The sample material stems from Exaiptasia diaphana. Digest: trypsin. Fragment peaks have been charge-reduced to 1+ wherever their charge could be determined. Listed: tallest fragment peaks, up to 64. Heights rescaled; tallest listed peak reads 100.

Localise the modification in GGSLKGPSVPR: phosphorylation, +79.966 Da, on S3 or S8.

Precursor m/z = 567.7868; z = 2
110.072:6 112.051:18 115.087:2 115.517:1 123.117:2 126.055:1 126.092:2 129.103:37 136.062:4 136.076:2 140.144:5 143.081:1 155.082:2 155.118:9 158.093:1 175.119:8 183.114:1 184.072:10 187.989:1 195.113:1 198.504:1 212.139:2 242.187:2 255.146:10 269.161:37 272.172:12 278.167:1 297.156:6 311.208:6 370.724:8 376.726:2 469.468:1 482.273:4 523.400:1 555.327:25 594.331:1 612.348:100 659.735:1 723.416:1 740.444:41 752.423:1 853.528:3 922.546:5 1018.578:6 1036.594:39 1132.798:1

S3 bears the modification, and the peptide is GGS(+79.97)LKGPSVPR. On the basis of y5 at 555.327, y6 at 612.348 and y7 at 740.444, the site that fits is S3, not S8.

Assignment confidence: secure, 99%
Peak labels: 612.348 -> y6 | 740.444 -> y7 | 269.161 -> y5-18^2 | 555.327 -> y5 | 272.172 -> y2 | 255.146 -> y2-17 | 184.072 -> b3-98 | 175.119 -> y1 | 370.724 -> y7^2 | 297.156 -> b4-98 | 922.546 -> y9-98 | 482.273 -> b6-98 | 853.528 -> y8 | 242.187 -> internal-LK | 155.082 -> internal-GP | 723.416 -> y7-17 | 278.167 -> y5^2 | 158.093 -> y1-17